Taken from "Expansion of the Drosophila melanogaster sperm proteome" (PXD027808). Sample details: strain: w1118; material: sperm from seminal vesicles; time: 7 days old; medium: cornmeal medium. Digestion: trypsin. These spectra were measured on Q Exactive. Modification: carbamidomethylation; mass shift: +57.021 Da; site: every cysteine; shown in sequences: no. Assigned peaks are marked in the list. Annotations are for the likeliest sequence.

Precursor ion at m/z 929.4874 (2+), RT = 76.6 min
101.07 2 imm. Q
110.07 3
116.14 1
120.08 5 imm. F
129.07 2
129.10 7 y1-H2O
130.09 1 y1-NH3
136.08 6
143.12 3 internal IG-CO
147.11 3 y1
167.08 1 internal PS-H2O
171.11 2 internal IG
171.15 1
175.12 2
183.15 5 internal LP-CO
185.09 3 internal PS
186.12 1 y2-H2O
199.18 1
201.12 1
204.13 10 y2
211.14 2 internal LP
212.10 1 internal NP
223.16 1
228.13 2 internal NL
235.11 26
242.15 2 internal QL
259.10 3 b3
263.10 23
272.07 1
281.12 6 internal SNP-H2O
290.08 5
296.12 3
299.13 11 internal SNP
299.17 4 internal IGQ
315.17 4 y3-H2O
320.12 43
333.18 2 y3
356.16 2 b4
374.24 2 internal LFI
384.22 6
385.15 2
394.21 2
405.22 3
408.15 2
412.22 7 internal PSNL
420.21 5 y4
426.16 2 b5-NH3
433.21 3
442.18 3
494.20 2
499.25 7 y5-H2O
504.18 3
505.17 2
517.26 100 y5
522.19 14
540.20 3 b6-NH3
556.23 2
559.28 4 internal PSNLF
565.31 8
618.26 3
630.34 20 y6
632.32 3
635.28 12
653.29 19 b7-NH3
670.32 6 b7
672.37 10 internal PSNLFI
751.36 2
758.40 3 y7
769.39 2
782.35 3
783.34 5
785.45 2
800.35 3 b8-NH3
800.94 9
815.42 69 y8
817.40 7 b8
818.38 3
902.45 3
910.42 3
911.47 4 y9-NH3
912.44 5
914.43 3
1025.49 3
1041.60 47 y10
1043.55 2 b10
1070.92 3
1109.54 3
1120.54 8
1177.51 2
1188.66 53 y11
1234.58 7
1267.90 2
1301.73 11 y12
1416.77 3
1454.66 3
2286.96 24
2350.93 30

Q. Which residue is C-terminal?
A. Lysine (K).

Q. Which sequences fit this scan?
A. GSNPSNLFIIGQLPSEGK (prob. 0.99)

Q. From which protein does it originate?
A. Accessory gland protein Acp36DE (Acp36DE, Q9V3R1), residues 625 to 642.

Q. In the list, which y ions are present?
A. y1, y2, y3, y4, y5, y6, y7, y8, y10, y11 and y12.

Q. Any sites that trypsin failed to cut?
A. The peptide contains none.